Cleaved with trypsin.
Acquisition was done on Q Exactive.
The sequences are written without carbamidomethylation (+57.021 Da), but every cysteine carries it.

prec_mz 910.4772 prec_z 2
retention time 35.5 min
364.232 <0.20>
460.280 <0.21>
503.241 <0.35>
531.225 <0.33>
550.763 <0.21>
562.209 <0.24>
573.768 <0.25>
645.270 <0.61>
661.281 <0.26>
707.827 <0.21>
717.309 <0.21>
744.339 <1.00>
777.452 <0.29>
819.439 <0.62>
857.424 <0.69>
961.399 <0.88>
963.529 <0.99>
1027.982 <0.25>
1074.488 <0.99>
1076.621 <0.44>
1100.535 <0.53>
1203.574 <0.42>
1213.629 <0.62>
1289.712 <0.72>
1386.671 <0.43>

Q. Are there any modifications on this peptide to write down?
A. Yes, modified as follows: cyclisation to pyroglutamate on the N-terminus.

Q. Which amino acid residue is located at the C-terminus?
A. Lysine, K.

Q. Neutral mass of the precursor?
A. 1818.940 Da, from (m/z − 1.00728) × 2.

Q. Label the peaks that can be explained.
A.
y(4) 460.280
b(6) 531.225
b(11)^2 550.763
b(7) 645.270
b(8) 744.339
y(7) 777.452
y(15)^2 819.439
b(9) 857.424
y(8) 963.529
y(9) 1076.621
b(11) 1100.535
b(12) 1213.629
y(11) 1289.712

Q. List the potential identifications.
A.
#1 [Gln->pyro-Glu]-QAPGGHNVIWGLFEALK [secure]

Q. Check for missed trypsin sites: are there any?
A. No site was missed.

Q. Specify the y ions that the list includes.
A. y4, y7, y8, y9, y11 and y15.

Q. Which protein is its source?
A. Pyrophosphate--fructose 6-phosphate 1-phosphotransferase subunit alpha 1 (PFP-ALPHA1, Q9SYP2), residues 97 to 113; number of other genes with the same peptide: 1.

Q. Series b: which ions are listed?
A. b6, b7, b8, b9, b11 and b12.